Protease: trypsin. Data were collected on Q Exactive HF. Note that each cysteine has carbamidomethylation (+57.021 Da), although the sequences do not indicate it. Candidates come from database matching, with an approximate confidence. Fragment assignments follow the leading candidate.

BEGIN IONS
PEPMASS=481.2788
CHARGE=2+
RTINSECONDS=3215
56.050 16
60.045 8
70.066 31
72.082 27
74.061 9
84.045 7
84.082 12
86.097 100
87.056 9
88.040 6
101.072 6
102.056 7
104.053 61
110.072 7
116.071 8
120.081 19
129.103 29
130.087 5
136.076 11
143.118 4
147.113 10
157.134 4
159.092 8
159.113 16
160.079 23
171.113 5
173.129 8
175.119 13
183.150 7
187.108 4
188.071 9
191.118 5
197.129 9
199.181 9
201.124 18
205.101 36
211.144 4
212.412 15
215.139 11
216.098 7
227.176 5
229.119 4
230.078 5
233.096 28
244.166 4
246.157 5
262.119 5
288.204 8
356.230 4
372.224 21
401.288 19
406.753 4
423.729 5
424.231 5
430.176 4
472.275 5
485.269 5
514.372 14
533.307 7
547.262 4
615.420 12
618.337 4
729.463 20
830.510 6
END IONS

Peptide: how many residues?
Peptide length = 8 residues.

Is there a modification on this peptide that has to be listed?
No reportable modification.

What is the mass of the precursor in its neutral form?
960.543 Da, calculated as (m/z − 1.00728) × 2.

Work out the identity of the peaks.
Imm-L/I = 86.097, Imm-M = 104.053, a2 = 205.101, b2 = 233.096, y6 = 729.463, y3 = 401.288, y4 = 514.372, y1 = 175.119, y5 = 615.420, int(TI) = 215.139, Imm-T = 74.061, Imm-N = 87.056, int(II-CO) = 199.181, int(TI-H2O) = 197.129, y2 = 288.204, int(TN) = 216.098, y7 = 830.510, prec-H2O++ = 472.275, int(II) = 227.176, y7-H2O++ = 406.753, b4-H2O = 430.176, y6-H2O++ = 356.230

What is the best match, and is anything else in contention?
MTNTIIIR
Match confidence: 99%
Other contenders: none

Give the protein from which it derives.
Small subunit ribosomal protein S11 (CNAG_00672, J9VHE4), residues 79 to 86.

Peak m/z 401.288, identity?
The signal at m/z 401.288 is annotated y3: the last 3 residues (IIR), charge 1+.

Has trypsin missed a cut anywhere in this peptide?
It has none.